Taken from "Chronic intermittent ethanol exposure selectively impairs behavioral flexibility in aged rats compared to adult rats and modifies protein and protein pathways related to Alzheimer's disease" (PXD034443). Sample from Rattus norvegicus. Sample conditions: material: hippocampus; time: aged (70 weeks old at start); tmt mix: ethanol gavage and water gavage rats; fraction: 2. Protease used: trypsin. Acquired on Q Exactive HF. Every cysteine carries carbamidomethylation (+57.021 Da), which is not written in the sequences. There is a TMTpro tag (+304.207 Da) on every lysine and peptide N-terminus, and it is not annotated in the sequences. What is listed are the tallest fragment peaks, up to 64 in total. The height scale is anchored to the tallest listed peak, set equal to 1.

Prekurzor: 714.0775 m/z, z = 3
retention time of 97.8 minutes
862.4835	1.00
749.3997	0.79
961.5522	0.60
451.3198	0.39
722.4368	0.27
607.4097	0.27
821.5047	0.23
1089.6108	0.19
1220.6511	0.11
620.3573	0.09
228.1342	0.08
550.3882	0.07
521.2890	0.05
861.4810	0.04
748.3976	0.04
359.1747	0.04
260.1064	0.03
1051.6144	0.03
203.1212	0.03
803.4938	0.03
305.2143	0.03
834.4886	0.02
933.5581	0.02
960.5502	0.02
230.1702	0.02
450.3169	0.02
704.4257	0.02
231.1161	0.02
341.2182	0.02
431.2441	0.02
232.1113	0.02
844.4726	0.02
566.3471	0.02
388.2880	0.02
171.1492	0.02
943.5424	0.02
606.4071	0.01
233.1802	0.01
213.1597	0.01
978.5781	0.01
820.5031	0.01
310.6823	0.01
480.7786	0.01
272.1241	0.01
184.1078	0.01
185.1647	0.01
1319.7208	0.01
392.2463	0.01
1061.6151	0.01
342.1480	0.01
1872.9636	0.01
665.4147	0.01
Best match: SEVELVQMVVDGVK (confidence 0.99)
Modified residues: only the fixed ones | Intensity explained: 93% | Protein match: Creatine kinase B-type (Ckb, P07335) | Protein positions: 345-358 | Cleavage: one end was not made by the enzyme | Stretches of unproven order: none
Peak labels: int LV-CO = 185.1647, int MV-CO = 203.1212, int LV = 213.1597, int VQ = 228.1342, int MV = 231.1161, int QM-CO = 232.1113, int QM = 260.1064, int VDG = 272.1241, tag ion = 305.2143, int LVQ = 341.2182, int VQM = 359.1747, b1 = 392.2463, y1 = 451.3198, b2 = 521.2890, y2 = 550.3882, y3 = 607.4097, b3 = 620.3573, y4-H2O = 704.4257, y4 = 722.4368, b4 = 749.3997, y5-H2O = 803.4938, y5 = 821.5047, a5 = 834.4886, b5-H2O = 844.4726, b5 = 862.4835, a6 = 933.5581, b6-H2O = 943.5424, b6 = 961.5522, y7 = 1051.6144, a7 = 1061.6151, b7 = 1089.6108, b8 = 1220.6511, b9 = 1319.7208